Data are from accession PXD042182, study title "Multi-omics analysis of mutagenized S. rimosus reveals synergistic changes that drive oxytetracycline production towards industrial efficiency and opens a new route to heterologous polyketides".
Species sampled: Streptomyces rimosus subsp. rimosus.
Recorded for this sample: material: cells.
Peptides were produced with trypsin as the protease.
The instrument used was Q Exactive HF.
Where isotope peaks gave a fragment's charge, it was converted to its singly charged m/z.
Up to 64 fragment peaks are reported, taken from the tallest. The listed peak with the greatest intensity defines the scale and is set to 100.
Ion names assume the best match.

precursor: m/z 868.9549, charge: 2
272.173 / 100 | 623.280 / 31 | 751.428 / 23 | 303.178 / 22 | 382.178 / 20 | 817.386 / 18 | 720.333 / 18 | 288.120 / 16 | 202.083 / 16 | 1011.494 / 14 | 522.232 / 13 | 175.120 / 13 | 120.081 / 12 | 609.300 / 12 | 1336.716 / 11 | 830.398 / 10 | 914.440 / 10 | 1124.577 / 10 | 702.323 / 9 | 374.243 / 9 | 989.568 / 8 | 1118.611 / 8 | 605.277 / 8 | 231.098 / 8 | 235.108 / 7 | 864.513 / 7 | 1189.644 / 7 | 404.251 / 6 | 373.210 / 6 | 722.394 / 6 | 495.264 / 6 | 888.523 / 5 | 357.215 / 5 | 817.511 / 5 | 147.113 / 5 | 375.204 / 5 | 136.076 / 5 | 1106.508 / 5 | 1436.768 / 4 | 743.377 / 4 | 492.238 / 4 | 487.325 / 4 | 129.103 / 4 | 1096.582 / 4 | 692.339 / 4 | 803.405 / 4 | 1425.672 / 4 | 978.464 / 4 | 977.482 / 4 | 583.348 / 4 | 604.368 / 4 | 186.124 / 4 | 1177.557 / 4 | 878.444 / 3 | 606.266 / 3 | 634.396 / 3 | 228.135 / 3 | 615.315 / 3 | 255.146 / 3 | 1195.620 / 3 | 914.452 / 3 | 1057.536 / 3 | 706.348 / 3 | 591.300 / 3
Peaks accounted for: 147.11 y1, 404.25 y4, 604.37 y6, 888.52 y10, 989.57 y11, 1118.61 y12, 1189.64 y13, 1336.72 y14, 231.10 b2, 288.12 b3, 129.10 y1-H2O, 120.08 Imm-F
Likeliest peptide: TEGIFAETAGGVTVGVTK
Estimated probability: 0.99
PTMs: none | Formula: C76H125N19O27 | Mass error: -2.3 ppm | Cleavages seen: 10 of 17 | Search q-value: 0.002 | Taxon: Streptomyces rimosus | Neutral mass: 1735.895 Da | Residues the ladder does not order: T1-E2, A9-V12, T13-V14, G15-T17